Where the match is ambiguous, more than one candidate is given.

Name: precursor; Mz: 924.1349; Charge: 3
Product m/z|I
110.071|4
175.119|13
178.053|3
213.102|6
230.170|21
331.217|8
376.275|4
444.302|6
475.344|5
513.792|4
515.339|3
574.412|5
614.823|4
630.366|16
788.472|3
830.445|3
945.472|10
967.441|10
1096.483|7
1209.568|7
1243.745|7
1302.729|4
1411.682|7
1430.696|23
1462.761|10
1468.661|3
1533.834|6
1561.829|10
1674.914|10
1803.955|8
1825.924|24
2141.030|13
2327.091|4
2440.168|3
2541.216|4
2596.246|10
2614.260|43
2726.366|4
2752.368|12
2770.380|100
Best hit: (+229.16)-TLADAEDK(+229.16)C(+57.02)VIEGNNC(+57.02)TFVR, 99%
Mass error: -0.1 ppm; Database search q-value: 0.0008; Species: Homo sapiens; Precursor neutral mass: 2769.383 Da; Order not fixed by the main ion series: A5-E6, G13-V19
Fragment annotation: 175.119 [y1+] | 967.441 [y8+] | 1096.483 [y9+] | 1209.568 [y10+] | 1468.661 [y12+] | 1825.924 [y13+] | 2141.030 [y16+] | 2327.091 [y18+] | 2440.168 [y19+] | 331.217 [b1+] | 444.302 [b2+] | 515.339 [b3+] | 630.366 [b4+] | 830.445 [b6+] | 945.472 [b7+] | 1302.729 [b8+] | 1462.761 [b9+] | 1561.829 [b10+] | 1674.914 [b11+] | 1803.955 [b12+] | 1533.834 [a10+] | 2770.380 [parent+] | 230.170 [intact tag]

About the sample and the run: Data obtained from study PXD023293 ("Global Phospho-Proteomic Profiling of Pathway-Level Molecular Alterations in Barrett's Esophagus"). The sample is from Homo sapiens. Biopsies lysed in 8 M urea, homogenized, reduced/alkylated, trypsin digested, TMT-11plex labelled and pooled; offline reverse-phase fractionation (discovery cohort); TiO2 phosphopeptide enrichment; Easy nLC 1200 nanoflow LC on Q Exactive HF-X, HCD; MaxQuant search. Sample details: material: esophageal biopsy; multiplexed: Barrett's esophagus, paired adjacent normal and non-Barrett's control biopsies. The digest was prepared with trypsin. What were the spectra measured on? Q Exactive HF-X. Fragment m/z values are singly charged equivalents where a charge could be assigned, and as recorded otherwise.